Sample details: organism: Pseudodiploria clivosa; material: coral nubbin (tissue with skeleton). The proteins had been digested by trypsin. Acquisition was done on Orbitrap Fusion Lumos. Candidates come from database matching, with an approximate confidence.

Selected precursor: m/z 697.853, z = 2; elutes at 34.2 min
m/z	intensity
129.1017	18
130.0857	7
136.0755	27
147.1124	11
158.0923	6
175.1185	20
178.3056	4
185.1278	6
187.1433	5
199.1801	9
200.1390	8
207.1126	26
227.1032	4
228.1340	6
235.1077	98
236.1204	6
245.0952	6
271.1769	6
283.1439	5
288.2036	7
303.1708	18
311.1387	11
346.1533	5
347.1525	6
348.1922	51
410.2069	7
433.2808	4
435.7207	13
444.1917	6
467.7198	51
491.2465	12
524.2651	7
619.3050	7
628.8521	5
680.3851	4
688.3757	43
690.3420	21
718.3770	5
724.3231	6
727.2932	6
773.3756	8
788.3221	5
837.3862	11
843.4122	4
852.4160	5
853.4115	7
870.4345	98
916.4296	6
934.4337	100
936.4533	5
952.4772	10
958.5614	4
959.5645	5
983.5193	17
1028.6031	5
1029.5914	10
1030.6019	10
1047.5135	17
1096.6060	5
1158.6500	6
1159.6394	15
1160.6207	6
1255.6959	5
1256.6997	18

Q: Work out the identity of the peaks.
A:
y1 +K 147.1124
y4 +SQE 491.2465
y5 +Q 619.3050
y6 +A 690.3420
y7 +M(+15.99) 837.3862
y8 +P 934.4337
y8++ 467.7198
y9 +L 1047.5135
y9++ 524.2651
b2 +YA 235.1077
b3 +I 348.1922
y1-H2O 129.1017
y1-NH3 130.0857
y7-CH4SO 773.3756
y8-CH4SO 870.4345
y8-H2O 916.4296
y8-CH4SO++ 435.7207
y9-CH4SO 983.5193
y10-CH4SO 1096.6060
a2 207.1126
int(AI) 185.1278
int(PM(+15.99)) 245.0952
int(PM(+15.99)AQ) 444.1917
Imm-Y 136.0755

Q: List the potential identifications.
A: YAILPM(+15.99)AQSQEK [firm]

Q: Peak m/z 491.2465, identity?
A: The peak at m/z 491.2465 is y4: the last 4 residues (SQEK), charge 1+.

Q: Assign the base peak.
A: m/z 934.4337 is labelled y8, which refers to the last 8 residues (PMAQSQEK), charge 1+.

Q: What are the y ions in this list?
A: y1, y4, y5, y6, y7, y8 and y9.